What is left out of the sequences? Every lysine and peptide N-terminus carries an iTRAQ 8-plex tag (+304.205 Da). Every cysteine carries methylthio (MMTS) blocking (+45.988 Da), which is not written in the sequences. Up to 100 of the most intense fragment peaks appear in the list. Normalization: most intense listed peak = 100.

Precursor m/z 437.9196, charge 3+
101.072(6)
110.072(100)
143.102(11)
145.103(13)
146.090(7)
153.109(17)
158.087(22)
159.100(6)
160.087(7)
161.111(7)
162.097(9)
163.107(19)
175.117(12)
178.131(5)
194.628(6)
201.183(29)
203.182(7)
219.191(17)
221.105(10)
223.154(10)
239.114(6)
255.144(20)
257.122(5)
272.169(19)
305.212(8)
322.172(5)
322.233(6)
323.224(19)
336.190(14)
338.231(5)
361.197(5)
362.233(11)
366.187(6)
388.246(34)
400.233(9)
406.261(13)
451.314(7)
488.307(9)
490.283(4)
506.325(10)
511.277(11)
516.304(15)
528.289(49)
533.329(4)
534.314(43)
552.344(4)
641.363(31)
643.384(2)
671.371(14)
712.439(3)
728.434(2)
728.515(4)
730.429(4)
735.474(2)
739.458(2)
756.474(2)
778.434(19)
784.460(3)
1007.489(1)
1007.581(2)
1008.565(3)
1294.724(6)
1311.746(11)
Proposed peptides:
  TQHIQQPR 0.99
Molecular formula: C49[13C]7H94N19[15N]O16; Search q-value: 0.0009; Organism: Homo sapiens; Residues whose order the peaks leave open: none
Peak identities:
m/z 101.072: imm Q
m/z 110.072: imm H
m/z 175.117: y1
m/z 255.144: y2-NH3
m/z 257.122: internal QQ
m/z 272.169: y2
m/z 305.212: cleaved tag
m/z 336.190: b3++
m/z 400.233: y3
m/z 406.261: b1
m/z 506.325: a2
m/z 516.304: b2-H2O
m/z 528.289: y4
m/z 534.314: b2
m/z 641.363: y5
m/z 643.384: a3
m/z 671.371: b3
m/z 778.434: y6
m/z 784.460: b4

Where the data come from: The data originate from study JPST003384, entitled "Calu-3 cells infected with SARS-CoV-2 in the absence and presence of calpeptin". The sample derives from Homo sapiens. Conditions of this sample: strain: Calu-3; material: cells. Enzyme: trypsin. Measurements were performed with TripleTOF 5600 as the instrument.